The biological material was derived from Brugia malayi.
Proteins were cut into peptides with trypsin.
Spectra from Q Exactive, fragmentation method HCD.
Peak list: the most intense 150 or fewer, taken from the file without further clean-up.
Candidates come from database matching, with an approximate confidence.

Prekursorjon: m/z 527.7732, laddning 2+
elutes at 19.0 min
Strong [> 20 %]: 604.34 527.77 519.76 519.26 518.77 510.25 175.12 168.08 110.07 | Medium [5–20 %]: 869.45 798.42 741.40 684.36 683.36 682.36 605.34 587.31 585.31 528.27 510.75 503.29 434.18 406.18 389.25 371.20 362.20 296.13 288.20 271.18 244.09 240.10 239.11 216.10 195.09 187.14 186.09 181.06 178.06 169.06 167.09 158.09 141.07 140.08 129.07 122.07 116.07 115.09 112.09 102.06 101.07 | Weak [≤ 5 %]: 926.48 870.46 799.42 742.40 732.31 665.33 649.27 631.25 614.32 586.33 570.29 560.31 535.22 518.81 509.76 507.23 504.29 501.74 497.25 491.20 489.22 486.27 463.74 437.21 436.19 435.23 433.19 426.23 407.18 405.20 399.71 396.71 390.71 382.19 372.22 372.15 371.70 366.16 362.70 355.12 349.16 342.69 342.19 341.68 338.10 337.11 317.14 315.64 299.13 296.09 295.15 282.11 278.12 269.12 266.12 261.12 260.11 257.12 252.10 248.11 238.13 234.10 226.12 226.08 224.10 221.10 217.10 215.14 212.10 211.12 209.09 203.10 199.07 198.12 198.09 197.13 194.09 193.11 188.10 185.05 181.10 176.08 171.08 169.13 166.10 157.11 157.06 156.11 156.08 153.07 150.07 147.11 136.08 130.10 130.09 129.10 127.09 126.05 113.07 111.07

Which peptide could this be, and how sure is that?
QGAGHTNTLR
Posterior probability: 0.99

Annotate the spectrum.
519.26,precursor-NH3++
110.07,Imm-H
518.77,precursor-H2O++
519.76,precursor-NH3++ 13C
175.12,y1
604.34,y5
527.77,precursor++
168.08,b2-H2O
158.09,a2
195.09,internal GH
167.09,internal GH-CO
503.29,y4
528.27,precursor++ 13C
101.07,a1
216.10,internal TN
798.42,y7
240.10,b3-NH3
434.18,b5-NH3
239.11,b3-H2O
362.20,y6-H2O++
605.34,y5 13C
741.40,y6
296.13,b4-H2O
869.45,y8
371.20,y6++
389.25,y3
112.09,Imm-R-NH3
169.06,b2-NH3
288.20,y2
271.18,y2-NH3
186.09,b2
187.14,internal TL-CO
587.31,y5-NH3
129.07,internal GA
198.09,internal TN-H2O
390.71,y7-H2O++
799.42,y7 13C
362.70,y6-H2O++ 13C
463.74,y9++
586.33,y5-H2O
926.48,y9
486.27,y4-NH3
399.71,y7++
111.07,Imm-H 13C
504.29,y4 13C
535.22,b6-NH3
257.12,b3
266.12,internal AGH
870.46,y8 13C
299.13,internal TNT-H2O
435.23,y8++
317.14,internal TNT
197.13,internal TL-H2O
742.40,y6 13C
371.70,y6++ 13C
217.10,internal TN 13C
372.22,y3-NH3
426.23,y8-H2O++
649.27,b7-NH3
433.19,b5-H2O
215.14,internal TL
157.11,y1-H2O
188.10,internal TN-CO

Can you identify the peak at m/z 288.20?
m/z 288.20 is labelled y2, which refers to the last 2 residues (LR), charge 1+.

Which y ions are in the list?
y1, y2, y3, y4, y5, y6, y7, y8 and y9.